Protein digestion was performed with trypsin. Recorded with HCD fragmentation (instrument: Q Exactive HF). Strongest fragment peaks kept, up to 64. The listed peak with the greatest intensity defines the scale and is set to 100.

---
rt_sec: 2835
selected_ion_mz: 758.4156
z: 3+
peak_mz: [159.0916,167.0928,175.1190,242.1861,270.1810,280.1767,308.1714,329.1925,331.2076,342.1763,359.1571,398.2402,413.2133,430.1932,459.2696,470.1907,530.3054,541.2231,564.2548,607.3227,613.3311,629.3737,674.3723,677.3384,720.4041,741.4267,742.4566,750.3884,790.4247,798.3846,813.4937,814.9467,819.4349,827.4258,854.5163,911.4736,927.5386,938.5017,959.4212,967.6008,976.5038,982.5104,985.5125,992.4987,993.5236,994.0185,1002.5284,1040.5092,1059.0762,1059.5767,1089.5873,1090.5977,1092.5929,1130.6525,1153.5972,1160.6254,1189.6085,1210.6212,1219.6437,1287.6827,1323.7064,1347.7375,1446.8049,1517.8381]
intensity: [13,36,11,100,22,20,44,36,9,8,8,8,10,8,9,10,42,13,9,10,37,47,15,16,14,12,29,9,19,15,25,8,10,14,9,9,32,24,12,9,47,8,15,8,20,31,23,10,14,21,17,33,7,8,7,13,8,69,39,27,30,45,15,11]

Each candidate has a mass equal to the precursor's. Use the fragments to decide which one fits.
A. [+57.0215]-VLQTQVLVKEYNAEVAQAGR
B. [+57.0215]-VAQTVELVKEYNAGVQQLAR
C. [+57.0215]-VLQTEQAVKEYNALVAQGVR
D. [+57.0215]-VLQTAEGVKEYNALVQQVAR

[+57.0215]-VLQTEQAVKEYNALVAQGVR, option C. Looking at matched b and y ions, we get 6 for A, 2 for B, 20 for C and 8 for D.

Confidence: 85%
Fragment annotation:
y1: 175.1190
a2: 242.1861
b2: 270.1810
y3: 331.2076
internal QTE: 359.1571
b3: 398.2402
internal TEQA: 430.1932
y4: 459.2696
y5: 530.3054
y6: 629.3737
y12++: 674.3723
y7: 742.4566
y8: 813.4937
y15-NH3++: 814.9467
b7: 827.4258
y9: 927.5386
y17++: 938.5017
y18-H2O++: 993.5236
y18-NH3++: 994.0185
y18++: 1002.5284
y19++: 1059.0762
y19++ iso1: 1059.5767
y10: 1090.5977
y11: 1219.6437
y12: 1347.7375
y13: 1446.8049
y14: 1517.8381